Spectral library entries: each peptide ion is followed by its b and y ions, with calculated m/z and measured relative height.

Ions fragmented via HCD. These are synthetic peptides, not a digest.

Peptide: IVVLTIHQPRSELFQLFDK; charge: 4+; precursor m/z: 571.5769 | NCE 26
147.113=35 (y1)
213.160=232 (b2)
262.140=23 (y2)
312.228=12 (b3)
409.208=12 (y3)
520.277=70 (y8++)
522.292=23 (y4)
548.955=23 (y13+++)
620.332=116 (y15+++)
650.351=23 (y5)
658.027=197 (y16+++)
690.370=58 (y11++)
691.049=999 (y17+++)
713.065=35 (b18+++)
724.072=267 (y18+++)
743.941=35 (b13++)
754.399=46 (y12++)
817.475=23 (b14++)
822.928=139 (y13++)
879.470=46 (y14++)
881.504=23 (b15++)
929.994=186 (y15++)
986.536=35 (y16++)

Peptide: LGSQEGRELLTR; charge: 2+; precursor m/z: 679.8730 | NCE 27
175.119=999 (y1)
276.167=166 (y2)
422.754=833 (y7++)
502.335=500 (y4)
594.820=333 (y10++)
631.377=166 (y5)
857.411=333 (b8)
970.495=166 (b9)
1083.579=333 (b10)
1184.627=500 (b11)

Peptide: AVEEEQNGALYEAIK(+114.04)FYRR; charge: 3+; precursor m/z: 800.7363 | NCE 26
171.113=240 (b2)
175.119=20 (y1)
300.155=100 (b3)
429.198=50 (b4)
558.241=30 (b5)
680.362=80 (y9++)
686.299=10 (b6)
736.904=50 (y10++)
772.423=60 (y11++)
800.933=999 (y12++)
857.955=280 (y13++)
921.984=300 (y14++)
986.505=320 (y15++)
1051.027=360 (y16++)
1115.548=400 (y17++)

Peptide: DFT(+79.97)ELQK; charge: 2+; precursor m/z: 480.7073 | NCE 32
147.113=999 (y1)
259.153=50 (y4++)
263.103=310 (b2)
275.171=450 (y2)
388.255=470 (y3)
444.117=100 (b3)
517.298=430 (y4)
573.159=40 (b4)
698.312=70 (y5)